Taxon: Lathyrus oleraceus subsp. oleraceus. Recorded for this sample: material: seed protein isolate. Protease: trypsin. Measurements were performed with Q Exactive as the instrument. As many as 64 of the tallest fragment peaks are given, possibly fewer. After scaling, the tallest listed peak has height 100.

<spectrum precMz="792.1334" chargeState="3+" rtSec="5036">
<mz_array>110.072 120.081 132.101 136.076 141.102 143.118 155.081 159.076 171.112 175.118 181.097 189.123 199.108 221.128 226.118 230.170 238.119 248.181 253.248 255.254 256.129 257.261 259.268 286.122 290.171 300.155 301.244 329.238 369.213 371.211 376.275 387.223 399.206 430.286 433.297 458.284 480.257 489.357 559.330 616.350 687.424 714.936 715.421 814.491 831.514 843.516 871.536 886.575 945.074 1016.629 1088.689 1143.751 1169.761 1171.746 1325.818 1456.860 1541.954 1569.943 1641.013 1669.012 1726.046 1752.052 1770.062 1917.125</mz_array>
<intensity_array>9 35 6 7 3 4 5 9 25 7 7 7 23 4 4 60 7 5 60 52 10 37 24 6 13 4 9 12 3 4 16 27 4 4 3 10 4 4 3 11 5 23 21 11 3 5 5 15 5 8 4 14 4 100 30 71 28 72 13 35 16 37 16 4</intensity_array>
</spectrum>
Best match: (tmt)-VETGVVK(tmt)PGMLVTFAPTGL
Probability correct: 0.99
Modifications: a TMT 6/10/11-plex tag on the N-terminus and a TMT 6/10/11-plex tag on K7; Monoisotopic mass: 2373.3747 Da; Share of listed intensity explained: 69%; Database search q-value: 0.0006; Measured neutral mass: 2373.378 Da; Peptide ends: one end was not made by the enzyme; Residues whose order the peaks leave open: P8-G9
Peak identities: [(132.10, "y(1)"), (189.12, "y(2)"), (290.17, "y(3)"), (387.22, "y(4)"), (329.24, "b(1)"), (458.28, "b(2)"), (559.33, "b(3)"), (616.35, "b(4)"), (715.42, "b(5)"), (814.49, "b(6)"), (1171.75, "b(7)"), (1325.82, "b(9)"), (1456.86, "b(10)"), (1569.94, "b(11)"), (1669.01, "b(12)"), (1770.06, "b(13)"), (1917.13, "b(14)"), (171.11, "y(2)-H2O"), (369.21, "y(4)-H2O"), (1752.05, "b(13)-H2O"), (301.24, "a(1)"), (430.29, "a(2)"), (687.42, "a(5)"), (1143.75, "a(7)"), (1541.95, "a(11)"), (1641.01, "a(12)"), (155.08, "internal-PG"), (159.08, "internal-TG"), (181.10, "internal-PT-H2O"), (199.11, "internal-PT"), (238.12, "internal-PTG-H2O"), (256.13, "internal-PTG"), (286.12, "internal-PGM"), (399.21, "internal-PGML"), (120.08, "imm. F"), (230.17, "tag ion")]